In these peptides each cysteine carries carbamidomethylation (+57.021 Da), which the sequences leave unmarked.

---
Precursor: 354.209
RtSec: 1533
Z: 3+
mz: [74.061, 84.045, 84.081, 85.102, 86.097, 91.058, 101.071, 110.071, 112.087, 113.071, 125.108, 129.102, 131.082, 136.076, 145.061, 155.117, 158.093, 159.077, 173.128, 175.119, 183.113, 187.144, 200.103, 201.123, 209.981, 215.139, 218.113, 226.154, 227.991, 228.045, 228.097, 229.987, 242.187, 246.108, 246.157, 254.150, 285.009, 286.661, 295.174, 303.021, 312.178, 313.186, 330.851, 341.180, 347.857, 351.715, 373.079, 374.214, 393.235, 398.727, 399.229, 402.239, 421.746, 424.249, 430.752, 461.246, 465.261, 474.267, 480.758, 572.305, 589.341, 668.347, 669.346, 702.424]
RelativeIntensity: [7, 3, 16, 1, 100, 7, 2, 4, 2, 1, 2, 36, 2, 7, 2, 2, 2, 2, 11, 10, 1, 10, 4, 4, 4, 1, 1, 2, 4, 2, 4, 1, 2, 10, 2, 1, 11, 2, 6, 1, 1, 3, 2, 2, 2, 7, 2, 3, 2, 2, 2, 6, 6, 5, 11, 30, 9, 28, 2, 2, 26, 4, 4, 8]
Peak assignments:
74.061  immonium T
84.045  immonium Q-NH3
84.081  immonium K-NH3
86.097  immonium L/I
101.071  immonium Q
112.087  immonium R-NH3
131.082  internal GT-CO
145.061  internal SG
158.093  y1-NH3
159.077  internal GT
173.128  a2
175.119  y1
183.113  b2-H2O
187.144  internal TL-CO
200.103  internal QA
201.123  b2
215.139  internal TL
228.097  internal SGT-H2O
242.187  internal LK
246.108  internal SGT
246.157  y2
286.661  y5-NH3 2+
295.174  y5 2+
341.180  b4-H2O
351.715  y6 2+
374.214  y3
393.235  y7-H2O 2+
399.229  b8-H2O 2+
402.239  y7 2+
421.746  y8-H2O 2+
430.752  y8 2+
461.246  y4
465.261  y9-H2O 2+
474.267  y9 2+
589.341  y5
702.424  y6
Top candidate: LSGTLKSQAR, confident
Modified residues: none
Chemical formula: C44H81N15O15
Monoisotopic mass: 1059.6037 Da
Intensity explained: 75%
Bond coverage: 9 of 9
From protein: ATP-dependent RNA helicase SUPV3L1, mitochondrial (SUPV3L1, Q8IYB8)
Residues: 699-708
Precursor neutral mass: 1059.605 Da
Residues whose order the peaks leave open: none

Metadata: Species in the dataset: Homo sapiens and Mus musculus. Peptides were generated by digestion with trypsin. Acquisition instrument: Q Exactive.